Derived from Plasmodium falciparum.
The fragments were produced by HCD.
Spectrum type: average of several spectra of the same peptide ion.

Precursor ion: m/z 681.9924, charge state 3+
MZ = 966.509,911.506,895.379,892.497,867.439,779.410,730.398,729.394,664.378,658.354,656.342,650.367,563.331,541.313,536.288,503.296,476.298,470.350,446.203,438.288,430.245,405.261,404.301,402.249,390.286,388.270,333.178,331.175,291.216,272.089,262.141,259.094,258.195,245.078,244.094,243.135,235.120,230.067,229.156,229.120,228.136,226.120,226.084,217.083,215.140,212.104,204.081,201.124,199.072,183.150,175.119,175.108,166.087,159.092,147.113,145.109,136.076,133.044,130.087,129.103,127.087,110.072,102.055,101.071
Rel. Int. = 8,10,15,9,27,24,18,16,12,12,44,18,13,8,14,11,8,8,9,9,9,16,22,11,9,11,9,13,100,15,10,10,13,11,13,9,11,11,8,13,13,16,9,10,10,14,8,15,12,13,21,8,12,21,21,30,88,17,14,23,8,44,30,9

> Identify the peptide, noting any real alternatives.
(itraq4)-LYDEDDEQIEFTNLR
Conf.: secure, 99%

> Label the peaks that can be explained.
101.071 -> Imm-Q, 102.055 -> Imm-E, 136.076 -> Imm-Y, 145.109 -> whole tag, 175.119 -> y_1, 258.195 -> b_1, 402.249 -> y_3, 503.296 -> y_4, 536.288 -> b_3, 650.367 -> y_5, 779.410 -> y_6, 892.497 -> y_7, 895.379 -> b_6

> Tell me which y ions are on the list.
y1, y3, y4, y5, y6 and y7.

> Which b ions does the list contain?
b1, b3 and b6.